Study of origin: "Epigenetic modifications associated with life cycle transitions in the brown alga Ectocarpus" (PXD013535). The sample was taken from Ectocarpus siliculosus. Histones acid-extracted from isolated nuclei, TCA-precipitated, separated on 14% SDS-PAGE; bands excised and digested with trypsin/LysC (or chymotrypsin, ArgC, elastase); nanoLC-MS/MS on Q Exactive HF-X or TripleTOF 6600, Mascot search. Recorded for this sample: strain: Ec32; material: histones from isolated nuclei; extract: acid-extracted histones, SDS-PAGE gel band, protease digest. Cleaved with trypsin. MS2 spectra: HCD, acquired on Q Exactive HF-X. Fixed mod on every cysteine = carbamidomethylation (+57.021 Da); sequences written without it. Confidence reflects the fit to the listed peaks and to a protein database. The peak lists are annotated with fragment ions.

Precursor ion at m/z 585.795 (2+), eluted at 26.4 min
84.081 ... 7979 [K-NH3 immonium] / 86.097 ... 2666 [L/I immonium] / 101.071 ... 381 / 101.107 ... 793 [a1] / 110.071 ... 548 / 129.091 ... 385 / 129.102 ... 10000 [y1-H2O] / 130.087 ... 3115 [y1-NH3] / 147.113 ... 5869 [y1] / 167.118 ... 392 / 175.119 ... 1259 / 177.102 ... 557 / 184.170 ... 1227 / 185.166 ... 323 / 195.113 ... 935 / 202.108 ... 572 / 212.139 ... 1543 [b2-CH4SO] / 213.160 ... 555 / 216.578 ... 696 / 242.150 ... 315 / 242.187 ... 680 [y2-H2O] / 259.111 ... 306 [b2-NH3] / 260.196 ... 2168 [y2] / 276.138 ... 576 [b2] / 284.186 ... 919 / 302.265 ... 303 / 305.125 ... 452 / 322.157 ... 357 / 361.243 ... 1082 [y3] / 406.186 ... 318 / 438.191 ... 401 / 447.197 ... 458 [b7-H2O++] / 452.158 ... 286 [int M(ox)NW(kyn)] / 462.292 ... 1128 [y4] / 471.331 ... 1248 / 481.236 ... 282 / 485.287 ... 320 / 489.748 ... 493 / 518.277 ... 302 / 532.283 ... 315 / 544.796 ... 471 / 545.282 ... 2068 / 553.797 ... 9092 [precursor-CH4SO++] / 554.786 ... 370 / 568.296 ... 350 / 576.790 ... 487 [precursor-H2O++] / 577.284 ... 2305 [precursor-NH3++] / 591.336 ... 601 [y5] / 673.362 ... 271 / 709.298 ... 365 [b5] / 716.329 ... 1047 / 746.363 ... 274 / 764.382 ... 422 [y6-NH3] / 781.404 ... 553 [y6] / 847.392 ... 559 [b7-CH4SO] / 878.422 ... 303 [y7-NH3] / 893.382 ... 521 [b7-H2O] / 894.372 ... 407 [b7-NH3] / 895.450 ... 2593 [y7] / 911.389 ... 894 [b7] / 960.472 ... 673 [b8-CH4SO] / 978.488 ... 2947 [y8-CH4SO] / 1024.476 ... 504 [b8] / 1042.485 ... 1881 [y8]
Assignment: KM(ox)NW(kyn)ETTLK (0.90)
Chemical formula: C50H83N13O17S | Matched intensity: 77% | Cleavages seen: 8 of 8 | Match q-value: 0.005 | Protein: ferredoxin--NADP(+) reductase (Esi_0112_0005, D8LCX8) | Position in protein: 364-372 | Protein's organism: Ectocarpus siliculosus | Precursor neutral mass: 1169.575 Da | Order not shown by the fragments: none